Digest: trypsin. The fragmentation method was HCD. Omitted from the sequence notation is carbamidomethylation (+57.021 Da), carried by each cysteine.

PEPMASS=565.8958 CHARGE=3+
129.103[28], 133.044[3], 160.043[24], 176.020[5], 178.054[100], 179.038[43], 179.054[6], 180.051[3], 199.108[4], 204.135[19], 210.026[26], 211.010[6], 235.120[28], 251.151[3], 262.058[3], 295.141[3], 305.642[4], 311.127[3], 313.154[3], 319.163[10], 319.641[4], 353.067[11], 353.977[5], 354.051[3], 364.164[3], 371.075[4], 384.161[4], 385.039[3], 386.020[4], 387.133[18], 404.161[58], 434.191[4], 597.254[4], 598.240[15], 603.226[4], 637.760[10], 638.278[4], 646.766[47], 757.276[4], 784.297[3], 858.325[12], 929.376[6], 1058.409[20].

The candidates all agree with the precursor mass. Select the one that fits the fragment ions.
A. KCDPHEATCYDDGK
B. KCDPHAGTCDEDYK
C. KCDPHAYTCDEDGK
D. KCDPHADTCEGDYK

Candidate A: KCDPHEATCYDDGK. In terms of matched b and y ions, the counts are 15 for A, 8 for B, 9 for C and 7 for D.

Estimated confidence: 99%
Annotated peaks:
y1-H2O	129.103
imm(C(cam))	133.044
y2	204.135
PH internal	235.120
b5-NH3++	311.127
y3	319.163
b5++	319.641
PHE internal	364.164
b6++	384.161
b3-NH3	387.133
b3	404.161
y4	434.191
y5	597.254
y10++	598.240
y11-H2O++	637.760
b5	638.278
y11++	646.766
y6	757.276
y13++	784.297
y7	858.325
y8	929.376
y9	1058.409